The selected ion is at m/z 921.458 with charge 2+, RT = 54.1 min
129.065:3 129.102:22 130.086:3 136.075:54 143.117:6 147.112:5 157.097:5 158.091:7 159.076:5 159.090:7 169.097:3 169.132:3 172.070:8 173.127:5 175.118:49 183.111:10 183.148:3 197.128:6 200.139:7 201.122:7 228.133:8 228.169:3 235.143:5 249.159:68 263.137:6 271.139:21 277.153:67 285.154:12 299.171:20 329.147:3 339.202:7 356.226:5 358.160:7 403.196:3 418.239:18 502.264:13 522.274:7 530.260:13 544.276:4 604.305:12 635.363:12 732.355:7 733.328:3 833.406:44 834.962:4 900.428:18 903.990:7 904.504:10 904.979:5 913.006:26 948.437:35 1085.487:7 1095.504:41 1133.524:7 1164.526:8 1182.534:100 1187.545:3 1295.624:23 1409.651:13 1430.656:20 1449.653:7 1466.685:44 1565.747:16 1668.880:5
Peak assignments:
175.118,y1 +R
418.239,y4 +GSV
604.305,y5 +E[Carbamidomethyl]
732.355,y6 +Q
833.406,y7 +T
948.437,y8 +D
1095.504,y9 +F
1182.534,y10 +S
1295.624,y11 +L
1409.651,y12 +N
1466.685,y13 +G
1565.747,y14 +V
277.153,b2 +LY
158.091,y1-NH3
1164.526,y10-H2O
1449.653,y13-NH3
530.260,b5-NH3
249.159,a2
129.102,VG-CO internal
157.097,VG internal
172.070,GN internal
173.127,LS-CO internal
183.111,LS-H2O internal
200.139,NL-CO internal
201.122,LS internal
228.133,NL internal
235.143,YV-CO internal
263.137,YV internal
271.139,VGN internal
285.154,GNL internal
136.075,Y immonium
Suggested sequence: LYVGNLSFDTQE[Carbamidomethyl]GSVR
Match confidence: 0.75

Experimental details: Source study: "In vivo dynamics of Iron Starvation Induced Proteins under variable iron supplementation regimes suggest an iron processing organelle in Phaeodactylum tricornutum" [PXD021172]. Species sampled: Phaeodactylum tricornutum. The digestion used trypsin. Instrument of acquisition: Q Exactive Plus.